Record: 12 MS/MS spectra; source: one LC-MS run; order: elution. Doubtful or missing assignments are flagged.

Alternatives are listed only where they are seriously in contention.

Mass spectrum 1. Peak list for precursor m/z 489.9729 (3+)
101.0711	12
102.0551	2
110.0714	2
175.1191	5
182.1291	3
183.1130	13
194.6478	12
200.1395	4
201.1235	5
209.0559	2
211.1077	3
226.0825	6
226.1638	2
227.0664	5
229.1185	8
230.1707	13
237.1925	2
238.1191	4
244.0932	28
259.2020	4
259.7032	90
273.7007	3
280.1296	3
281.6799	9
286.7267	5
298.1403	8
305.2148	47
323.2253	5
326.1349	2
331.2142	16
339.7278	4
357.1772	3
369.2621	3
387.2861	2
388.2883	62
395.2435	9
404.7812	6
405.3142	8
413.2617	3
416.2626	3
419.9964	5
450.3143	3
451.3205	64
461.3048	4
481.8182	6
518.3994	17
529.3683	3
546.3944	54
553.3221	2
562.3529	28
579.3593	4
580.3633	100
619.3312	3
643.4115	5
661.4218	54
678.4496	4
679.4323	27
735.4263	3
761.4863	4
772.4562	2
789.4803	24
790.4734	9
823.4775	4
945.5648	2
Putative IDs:
* K(tmtpro)LDQVEK(tmtpro) (weak)
* (tmtpro)-KLDQVEK(tmtpro) (very weak)
Ions assigned for the leading candidate: y2+ at 580.36 | y1+ at 451.32 | b3+ at 661.42 | b2+ at 546.39 | tag ion at 305.21 | int DQ at 244.09 | y2-H2O+ at 562.35 | y3+ at 679.43 | b4+ at 789.48 | a2+ at 518.40 | b3++ at 331.21 | immonium Q at 101.07 | y2-H2O++ at 281.68 | b4++ at 395.24 | int LD at 229.12 | a1+ at 405.31 | b3-H2O+ at 643.41 | int LD-CO at 201.12 | a4+ at 761.49 | b2-NH3+ at 529.37 | b2++ at 273.70 | int LDQ at 357.18 | immonium E at 102.06 | b4-NH3+ at 772.46 | y1++ at 226.16

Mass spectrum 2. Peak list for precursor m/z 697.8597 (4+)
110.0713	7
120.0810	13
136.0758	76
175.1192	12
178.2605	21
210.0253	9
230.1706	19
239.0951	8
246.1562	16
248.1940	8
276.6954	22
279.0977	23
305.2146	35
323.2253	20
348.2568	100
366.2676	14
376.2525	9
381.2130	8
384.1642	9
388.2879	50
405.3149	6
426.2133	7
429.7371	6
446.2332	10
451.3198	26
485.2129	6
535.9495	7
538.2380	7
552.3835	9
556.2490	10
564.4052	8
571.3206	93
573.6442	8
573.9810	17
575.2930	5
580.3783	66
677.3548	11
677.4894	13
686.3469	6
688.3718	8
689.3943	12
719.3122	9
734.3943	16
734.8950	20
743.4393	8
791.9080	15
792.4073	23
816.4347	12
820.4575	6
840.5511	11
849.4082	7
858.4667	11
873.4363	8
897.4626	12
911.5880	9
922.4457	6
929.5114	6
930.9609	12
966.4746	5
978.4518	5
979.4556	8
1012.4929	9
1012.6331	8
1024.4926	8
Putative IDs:
* K(tmtpro)FYDANYDGK(tmtpro)EYDPVEAR (very strong)
Molecular formula: C114[13C]14H188N26[15N]4O39
Calculated monoisotopic mass: 2787.4001 Da
Share of listed intensity explained: 45%
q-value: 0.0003
Ions assigned: y5+ at 571.32 | immonium Y at 136.08 | b2+ at 580.38 | tag ion at 305.21 | y11++ 13C at 792.41 | y10++ 13C at 734.90 | y2+ at 246.16 | y10++ at 734.39 | y11++ at 791.91 | immonium F at 120.08 | y1+ at 175.12 | b10-NH3++ at 897.46 | b4+ at 858.47 | a2+ at 552.38 | y12++ at 873.44 | b3+ at 743.44 | y7+ at 849.41 | b4++ at 429.74 | a1+ at 405.31 | b5+ at 929.51 | y6+ at 686.35 | y8+ at 978.45

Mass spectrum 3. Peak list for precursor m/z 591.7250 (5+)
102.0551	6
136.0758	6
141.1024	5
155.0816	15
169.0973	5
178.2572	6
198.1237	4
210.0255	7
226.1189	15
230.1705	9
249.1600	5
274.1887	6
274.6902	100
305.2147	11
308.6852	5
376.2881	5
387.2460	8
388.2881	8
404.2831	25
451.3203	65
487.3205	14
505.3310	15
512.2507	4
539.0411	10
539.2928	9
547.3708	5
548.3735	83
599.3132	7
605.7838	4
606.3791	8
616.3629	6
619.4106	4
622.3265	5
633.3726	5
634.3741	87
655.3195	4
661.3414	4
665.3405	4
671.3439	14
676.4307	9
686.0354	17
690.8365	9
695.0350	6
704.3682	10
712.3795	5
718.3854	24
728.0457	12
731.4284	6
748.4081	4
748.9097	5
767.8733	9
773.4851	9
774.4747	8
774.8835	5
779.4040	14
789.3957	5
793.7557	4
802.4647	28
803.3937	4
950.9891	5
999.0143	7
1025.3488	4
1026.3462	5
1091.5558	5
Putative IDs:
* (tmtpro)-VTEPAPPEK(tmtpro)AESEVAPGAPK(tmtpro) and a calcium ion in place of two protons (+37.947 Da), position not fixed by the fragments (strong)
Ions assigned: y2++ at 274.69 | b3+ at 634.37 | y2+ at 548.37 | y1+ at 451.32 | b5+ at 802.46 | b1+ at 404.28 | y15+++ at 718.39 | y14+++ at 686.04 | int PG at 155.08 | int APG at 226.12 | b2+ at 505.33 | b2-H2O+ at 487.32 | tag ion at 305.21 | y4+ at 676.43 | y11-NH3++ at 690.84 | y5+ at 773.49 | a3+ at 606.38 | y5++ at 387.25 | y9++ at 599.31 | immonium E at 102.06 | b4+ at 731.43 | b3-H2O+ at 616.36 | int PA-CO at 141.10 | a1+ at 376.29 | b15++ at 1091.56 | int PA at 169.10 | y10-NH3++ at 655.32 | y3+ at 619.41

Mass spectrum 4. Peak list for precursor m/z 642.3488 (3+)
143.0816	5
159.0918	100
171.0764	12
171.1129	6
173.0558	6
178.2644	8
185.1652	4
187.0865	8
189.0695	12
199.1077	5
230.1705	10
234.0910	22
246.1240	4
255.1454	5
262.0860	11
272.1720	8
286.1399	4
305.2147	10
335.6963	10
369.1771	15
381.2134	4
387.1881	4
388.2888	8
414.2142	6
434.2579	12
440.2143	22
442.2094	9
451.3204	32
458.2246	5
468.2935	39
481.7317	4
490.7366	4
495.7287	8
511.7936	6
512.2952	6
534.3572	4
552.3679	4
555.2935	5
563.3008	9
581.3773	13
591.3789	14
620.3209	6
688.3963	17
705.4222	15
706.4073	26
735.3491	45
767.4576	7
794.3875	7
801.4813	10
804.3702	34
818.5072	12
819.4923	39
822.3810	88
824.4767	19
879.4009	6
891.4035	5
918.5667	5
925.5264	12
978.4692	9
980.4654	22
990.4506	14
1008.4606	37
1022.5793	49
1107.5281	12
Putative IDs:
* (tmtpro)-EEGDSWVLNGT(-h2o)K(tmtpro) (strong)
Molecular formula: C73[13C]14H135N17[15N]4O27
Calculated monoisotopic mass: 1924.0187 Da
Share of listed intensity explained: 52%
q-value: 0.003
Ions assigned: immonium W at 159.09 | b5+ at 822.38 | b4+ at 735.35 | b6+ at 1008.46 | b5-H2O+ at 804.37 | y1+ at 451.32 | a6+ at 980.47 | y4-NH3+ at 688.40 | y4+ at 705.42 | b6-H2O+ at 990.45 | y3+ at 591.38 | y5+ at 818.51 | b7+ at 1107.53 | b1+ at 434.26 | y5-NH3+ at 801.48 | tag ion at 305.21 | b2+ at 563.30 | a5+ at 794.39 | b3+ at 620.32 | int GD at 173.06 | y2+ at 534.36

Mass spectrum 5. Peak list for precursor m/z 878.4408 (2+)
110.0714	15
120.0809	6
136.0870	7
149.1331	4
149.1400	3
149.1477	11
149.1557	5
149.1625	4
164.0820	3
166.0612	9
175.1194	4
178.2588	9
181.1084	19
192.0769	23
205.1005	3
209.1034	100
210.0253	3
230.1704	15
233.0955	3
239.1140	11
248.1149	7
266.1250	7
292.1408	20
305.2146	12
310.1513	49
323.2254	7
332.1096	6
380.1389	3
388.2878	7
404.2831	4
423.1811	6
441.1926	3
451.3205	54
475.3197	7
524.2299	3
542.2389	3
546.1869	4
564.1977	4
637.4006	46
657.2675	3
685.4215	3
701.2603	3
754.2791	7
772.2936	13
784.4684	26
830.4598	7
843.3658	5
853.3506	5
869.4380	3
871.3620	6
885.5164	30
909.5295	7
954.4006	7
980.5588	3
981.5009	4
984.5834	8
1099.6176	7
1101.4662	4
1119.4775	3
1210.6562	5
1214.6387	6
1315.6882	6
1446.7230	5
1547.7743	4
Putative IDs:
* AHTMTDDVTFWK(tmtpro) (very strong)
Molecular formula: C73[13C]7H119N17[15N]2O23S
Calculated monoisotopic mass: 1754.8622 Da
Share of listed intensity explained: 74%
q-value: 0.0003
Ions assigned: b2+ at 209.10 | y1+ at 451.32 | b3+ at 310.15 | y2+ at 637.40 | y4+ at 885.52 | y3+ at 784.47 | b3-H2O+ at 292.14 | a2+ at 181.11 | immonium H at 110.07 | b7+ at 772.29 | tag ion at 305.21 | int HT at 239.11 | y5+ at 984.58 | y6+ at 1099.62 | b7-H2O+ at 754.28 | b9-H2O+ at 954.40 | y7+ at 1214.64 | int TDD at 332.11 | b8+ at 871.36 | b4-H2O+ at 423.18 | immonium F at 120.08 | y8+ at 1315.69 | y9+ at 1446.72 | a8+ at 843.37 | b8-H2O+ at 853.35 | y10+ at 1547.77 | b10-H2O+ at 1101.47 | b6+ at 657.27 | b4+ at 441.19 | int TM-CO at 205.10 | int TM at 233.10 | b5+ at 542.24 | b5-H2O+ at 524.23 | parent-H2O++ at 869.44 | b10+ at 1119.48

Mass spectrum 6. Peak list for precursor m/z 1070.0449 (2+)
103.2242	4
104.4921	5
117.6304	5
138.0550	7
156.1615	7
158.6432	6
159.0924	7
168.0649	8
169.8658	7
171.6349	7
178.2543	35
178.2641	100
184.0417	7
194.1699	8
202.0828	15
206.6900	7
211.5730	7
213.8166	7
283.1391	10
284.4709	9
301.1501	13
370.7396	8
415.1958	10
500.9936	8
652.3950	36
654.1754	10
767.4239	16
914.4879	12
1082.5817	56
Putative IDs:
* NSVNLSWQQPAFDGGSK(tmtpro) (strong)
Molecular formula: C88[13C]7H144N24[15N]2O30
Calculated monoisotopic mass: 2138.0717 Da
Share of listed intensity explained: 40%
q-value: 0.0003
Ions assigned: y8+ at 1082.58 | y4+ at 652.40 | y5+ at 767.42 | b2+ at 202.08 | b3+ at 301.15 | y6+ at 914.49 | b4+ at 415.20 | b3-H2O+ at 283.14 | immonium W at 159.09

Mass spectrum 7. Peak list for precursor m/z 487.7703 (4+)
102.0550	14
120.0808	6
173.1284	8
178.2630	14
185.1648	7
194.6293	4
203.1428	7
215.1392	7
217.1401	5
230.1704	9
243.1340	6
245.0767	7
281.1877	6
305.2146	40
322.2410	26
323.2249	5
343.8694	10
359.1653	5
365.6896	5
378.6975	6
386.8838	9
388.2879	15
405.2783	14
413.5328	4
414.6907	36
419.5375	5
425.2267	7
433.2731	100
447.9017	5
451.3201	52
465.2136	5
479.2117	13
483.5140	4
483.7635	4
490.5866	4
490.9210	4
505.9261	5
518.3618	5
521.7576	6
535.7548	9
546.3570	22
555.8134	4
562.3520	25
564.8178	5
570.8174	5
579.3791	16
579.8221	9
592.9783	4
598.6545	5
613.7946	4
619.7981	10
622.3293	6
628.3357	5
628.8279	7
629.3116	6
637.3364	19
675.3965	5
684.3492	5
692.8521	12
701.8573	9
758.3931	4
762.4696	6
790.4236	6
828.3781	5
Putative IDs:
* (tmtpro)-QLEDELVSLQK(tmtpro) with a calcium ion in place of two protons (+37.947 Da); the site is not settled (strong)
Ions assigned: b1+ at 433.27 | y1+ at 451.32 | tag ion at 305.21 | y2-NH3+ at 562.35 | b2+ at 546.36 | y8++ at 637.34 | y2+ at 579.38 | immonium E at 102.06 | a1+ at 405.28 | y9-H2O++ at 692.85 | y9++ at 701.86 | int LE-CO at 215.14 | y8-NH3++ at 628.83 | y4-NH3+ at 762.47 | int LE at 243.13 | y8-H2O++ at 628.34 | a2+ at 518.36 | b4+ at 828.38 | b3+ at 675.40 | parent-NH3++++ 13C at 483.76 | parent-NH3++++ at 483.51 | y10++ at 758.39

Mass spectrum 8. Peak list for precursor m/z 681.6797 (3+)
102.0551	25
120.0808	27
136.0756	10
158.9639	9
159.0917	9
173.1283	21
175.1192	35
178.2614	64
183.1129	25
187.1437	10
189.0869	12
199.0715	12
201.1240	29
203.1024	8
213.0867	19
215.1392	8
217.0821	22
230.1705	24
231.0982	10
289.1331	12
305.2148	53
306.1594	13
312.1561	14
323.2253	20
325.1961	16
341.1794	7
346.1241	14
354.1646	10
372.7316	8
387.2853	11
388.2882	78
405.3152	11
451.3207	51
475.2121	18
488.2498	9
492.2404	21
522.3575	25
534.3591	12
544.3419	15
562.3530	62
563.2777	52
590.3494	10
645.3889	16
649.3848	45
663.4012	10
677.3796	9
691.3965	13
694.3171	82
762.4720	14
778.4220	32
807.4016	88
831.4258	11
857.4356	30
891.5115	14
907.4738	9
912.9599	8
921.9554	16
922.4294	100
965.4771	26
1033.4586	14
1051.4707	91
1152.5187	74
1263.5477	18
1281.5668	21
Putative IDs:
* LSEK(tmtpro)ETEDLMAWMR (very strong)
Molecular formula: C82[13C]7H144N20[15N]2O28S2
Calculated monoisotopic mass: 2042.0137 Da
Share of listed intensity explained: 72%
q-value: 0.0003
Ions assigned: y7+ at 922.43 | y8+ at 1051.47 | y6+ at 807.40 | y5+ at 694.32 | y9+ at 1152.52 | int EK(tmtpro) at 562.35 | tag ion at 305.21 | y4+ at 563.28 | int SEK(tmtpro) at 649.38 | y1+ at 175.12 | y11++ at 857.44 | b2+ at 201.12 | y13++ at 965.48 | immonium E at 102.06 | b2-H2O+ at 183.11 | int SE at 217.08 | y10+ at 1281.57 | a2+ at 173.13 | y3+ at 492.24 | int ET-H2O at 213.09 | y3-NH3+ at 475.21 | y10-H2O+ at 1263.55 | y12++ at 921.96 | int K(tmtpro)ET-H2O at 645.39 | int EK(tmtpro)-H2O at 544.34 | b3-H2O+ at 312.16 | y8-H2O+ at 1033.46 | b5+ at 891.51 | b4+ at 762.47 | int TED at 346.12 | y2+ at 306.16 | int EK(tmtpro)E at 691.40 | int SE-CO at 189.09 | y2-NH3+ at 289.13 | int SE-H2O at 199.07 | int EK(tmtpro)-CO at 534.36 | int ET at 231.10 | int K(tmtpro)ET at 663.40 | immonium W at 159.09 | int ET-CO at 203.10 | y12-H2O++ at 912.96 | b4-H2O++ at 372.73

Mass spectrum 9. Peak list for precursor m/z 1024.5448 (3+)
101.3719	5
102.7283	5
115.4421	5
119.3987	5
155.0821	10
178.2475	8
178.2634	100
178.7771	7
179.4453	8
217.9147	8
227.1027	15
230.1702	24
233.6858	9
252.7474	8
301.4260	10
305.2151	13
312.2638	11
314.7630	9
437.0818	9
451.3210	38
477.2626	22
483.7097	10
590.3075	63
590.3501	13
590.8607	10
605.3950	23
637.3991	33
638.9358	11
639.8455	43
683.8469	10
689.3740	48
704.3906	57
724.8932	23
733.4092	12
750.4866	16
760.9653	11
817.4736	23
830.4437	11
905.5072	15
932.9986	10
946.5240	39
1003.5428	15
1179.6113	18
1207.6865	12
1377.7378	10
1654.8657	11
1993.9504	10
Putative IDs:
* (tmtpro)-NRAPTGYDVVAQTADGVDADLWK(tmtpro) at M+1 (strong)
Molecular formula: C123[13C]14H214N32[15N]4O43
Calculated monoisotopic mass: 3069.6017 Da
Share of listed intensity explained: 41%
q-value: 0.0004
Ions assigned: b8++ at 590.31 | b10++ at 689.37 | b9++ at 639.85 | y15++ at 946.52 | y1+ at 451.32 | y2+ at 637.40 | b11++ at 724.89 | b8+ at 1179.61 | y3+ at 750.49 | tag ion at 305.22 | y8+ at 1207.69 | b13-H2O++ at 830.44 | b10+ at 1377.74

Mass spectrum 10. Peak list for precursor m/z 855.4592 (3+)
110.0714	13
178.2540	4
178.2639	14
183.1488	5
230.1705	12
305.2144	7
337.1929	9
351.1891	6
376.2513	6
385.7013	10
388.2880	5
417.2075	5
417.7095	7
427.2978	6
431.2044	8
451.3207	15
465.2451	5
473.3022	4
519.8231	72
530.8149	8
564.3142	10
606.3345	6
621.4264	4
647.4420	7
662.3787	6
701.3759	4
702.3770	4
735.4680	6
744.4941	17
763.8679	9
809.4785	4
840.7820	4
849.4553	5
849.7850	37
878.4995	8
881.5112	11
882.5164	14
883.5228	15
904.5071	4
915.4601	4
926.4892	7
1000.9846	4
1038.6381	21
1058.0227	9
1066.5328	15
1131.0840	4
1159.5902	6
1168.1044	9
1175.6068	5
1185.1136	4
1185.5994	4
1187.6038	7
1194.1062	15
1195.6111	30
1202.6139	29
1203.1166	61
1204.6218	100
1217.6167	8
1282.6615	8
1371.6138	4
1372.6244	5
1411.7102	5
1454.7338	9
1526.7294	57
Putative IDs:
* (tmtpro)-AGTQIENIEEDFRNGLK(tmtpro) plus a sodium ion in place of a proton (+21.982 Da), site not determined (strong)
Ions assigned: y6++ at 519.82 | b11+ at 1526.73 | parent-NH3+++ at 849.79 | y6+ at 1038.64 | y1+ at 451.32 | b9+ at 1282.66 | tag ion at 305.21 | b1+ at 376.25 | b4+ at 662.38 | y4+ at 735.47 | b10+ at 1411.71 | parent-H2O+++ at 849.46 | y3+ at 621.43 | b6+ at 904.51 | b13++ at 915.46 | b15++ at 1000.98

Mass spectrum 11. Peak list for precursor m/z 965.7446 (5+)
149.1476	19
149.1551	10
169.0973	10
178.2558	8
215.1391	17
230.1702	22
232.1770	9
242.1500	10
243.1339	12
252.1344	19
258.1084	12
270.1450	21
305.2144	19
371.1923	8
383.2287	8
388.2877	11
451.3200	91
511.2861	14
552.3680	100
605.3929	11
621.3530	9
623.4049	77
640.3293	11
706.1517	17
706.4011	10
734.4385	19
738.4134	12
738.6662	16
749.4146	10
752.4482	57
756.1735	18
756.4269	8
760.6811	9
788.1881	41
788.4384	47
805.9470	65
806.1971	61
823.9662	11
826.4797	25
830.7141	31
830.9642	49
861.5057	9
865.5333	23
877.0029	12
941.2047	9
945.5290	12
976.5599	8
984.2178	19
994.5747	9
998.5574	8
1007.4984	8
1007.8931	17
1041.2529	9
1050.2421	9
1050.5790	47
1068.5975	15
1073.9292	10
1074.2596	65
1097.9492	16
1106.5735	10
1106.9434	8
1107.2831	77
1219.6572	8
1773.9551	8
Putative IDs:
* (tmtpro)-STQGAEEVLK(tmtpro)THEEQLK(tmtpro)EAQAVPATLQELEATK(tmtpro) at M+1 (strong)
Molecular formula: C186[13C]28H356N46[15N]8O69
Calculated monoisotopic mass: 4822.6710 Da
Share of listed intensity explained: 61%
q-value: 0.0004
Ions assigned: y2+ at 552.37 | y1+ at 451.32 | b22+++ at 1107.28 | y3+ at 623.40 | b21+++ at 1074.26 | y4+ at 752.45 | b20+++ at 1050.58 | b10++ at 826.48 | y5+ at 865.53 | int PAT at 270.15 | y4-H2O+ at 734.44 | tag ion at 305.21 | b18+++ at 984.22 | int PAT-H2O at 252.13 | b19+++ at 1007.89 | int TL at 215.14 | int PATLQ at 511.29 | b12++ at 945.53 | int EQ at 258.11 | int EL at 243.13 | b11++ at 877.00 | int PATLQE at 640.33 | y3-H2O+ at 605.39 | int PA at 169.10 | b8+ at 1106.57 | int QL at 242.15 | b5+ at 749.41 | y6+ at 994.57 | b17+++ at 941.20 | b3+ at 621.35 | int PATL at 383.23 | b7+ at 1007.50 | y6-H2O+ at 976.56 | b9+ at 1219.66 | int EQL at 371.19

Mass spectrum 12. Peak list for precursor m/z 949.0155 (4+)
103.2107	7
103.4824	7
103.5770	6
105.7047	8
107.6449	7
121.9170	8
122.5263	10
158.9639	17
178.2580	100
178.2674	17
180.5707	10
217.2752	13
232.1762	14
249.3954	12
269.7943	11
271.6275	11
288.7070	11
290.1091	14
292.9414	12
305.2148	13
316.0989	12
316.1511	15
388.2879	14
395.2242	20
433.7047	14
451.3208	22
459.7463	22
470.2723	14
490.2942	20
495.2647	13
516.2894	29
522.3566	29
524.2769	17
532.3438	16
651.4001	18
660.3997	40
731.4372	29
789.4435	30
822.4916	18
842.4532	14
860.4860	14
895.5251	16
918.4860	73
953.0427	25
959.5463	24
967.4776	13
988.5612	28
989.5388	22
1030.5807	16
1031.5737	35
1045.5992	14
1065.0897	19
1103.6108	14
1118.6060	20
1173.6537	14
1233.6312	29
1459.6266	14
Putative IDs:
* (tmtpro)-NLQEEISDLTEQIAETGK(tmtpro)NLQEVEK(tmtpro) + a sodium ion in place of a proton (+21.982 Da) (site open) (weak)
Ions assigned: b5+ at 918.49 | b3+ at 660.40 | b6+ at 1031.57 | b4+ at 789.44 | b8+ at 1233.63 | y12++ at 988.56 | y11++ at 953.04 | y1+ at 451.32 | b7+ at 1118.61 | b2+ at 532.34 | int ISD at 316.15 | y15++ at 1173.65 | tag ion at 305.21

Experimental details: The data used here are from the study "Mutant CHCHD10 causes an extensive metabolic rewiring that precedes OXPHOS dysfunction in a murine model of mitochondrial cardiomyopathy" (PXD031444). In terms of species, the sample is from Mus musculus. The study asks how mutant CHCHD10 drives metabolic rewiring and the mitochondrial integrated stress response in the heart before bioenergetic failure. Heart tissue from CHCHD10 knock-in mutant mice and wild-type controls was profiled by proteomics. The digest was prepared with trypsin. The instrument in this experiment was Orbitrap Fusion Lumos; ions were fragmented by HCD.